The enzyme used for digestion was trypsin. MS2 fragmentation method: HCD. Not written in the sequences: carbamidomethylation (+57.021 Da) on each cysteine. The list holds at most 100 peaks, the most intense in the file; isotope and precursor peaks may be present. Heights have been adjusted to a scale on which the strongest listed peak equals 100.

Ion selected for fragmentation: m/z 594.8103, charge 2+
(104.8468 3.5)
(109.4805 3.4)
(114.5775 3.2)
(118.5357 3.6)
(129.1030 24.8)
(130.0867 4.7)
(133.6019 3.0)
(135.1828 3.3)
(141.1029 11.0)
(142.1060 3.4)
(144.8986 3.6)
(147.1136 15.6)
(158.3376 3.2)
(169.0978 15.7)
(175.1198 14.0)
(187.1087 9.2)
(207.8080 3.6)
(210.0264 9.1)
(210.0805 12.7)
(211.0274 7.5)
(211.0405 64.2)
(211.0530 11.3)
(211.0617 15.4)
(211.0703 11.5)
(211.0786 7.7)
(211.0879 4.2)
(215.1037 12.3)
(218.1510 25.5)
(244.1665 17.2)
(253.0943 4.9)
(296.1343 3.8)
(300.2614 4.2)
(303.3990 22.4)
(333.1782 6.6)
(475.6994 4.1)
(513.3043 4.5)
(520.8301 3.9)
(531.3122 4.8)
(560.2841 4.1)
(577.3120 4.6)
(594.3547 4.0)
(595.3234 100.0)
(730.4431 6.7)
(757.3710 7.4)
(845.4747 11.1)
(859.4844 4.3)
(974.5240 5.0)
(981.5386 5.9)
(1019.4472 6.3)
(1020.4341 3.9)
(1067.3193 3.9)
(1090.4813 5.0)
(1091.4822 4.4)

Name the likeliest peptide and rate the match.
1. VDEN[+0.9840]GKIVDAK (0.98)

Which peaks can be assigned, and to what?
129.1030 (y1-H2O) | 130.0867 (y1-NH3) | 147.1136 (y1) | 187.1087 (a2) | 215.1037 (b2) | 218.1510 (y2) | 333.1782 (y3) | 730.4431 (y7) | 757.3710 (b7) | 845.4747 (y8) | 974.5240 (y9)

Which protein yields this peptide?
Iron-sulfur cluster assembly enzyme IscU (IscU, Q9VHK6), residues 70 to 80.

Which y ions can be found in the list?
y1, y2, y3, y7, y8 and y9.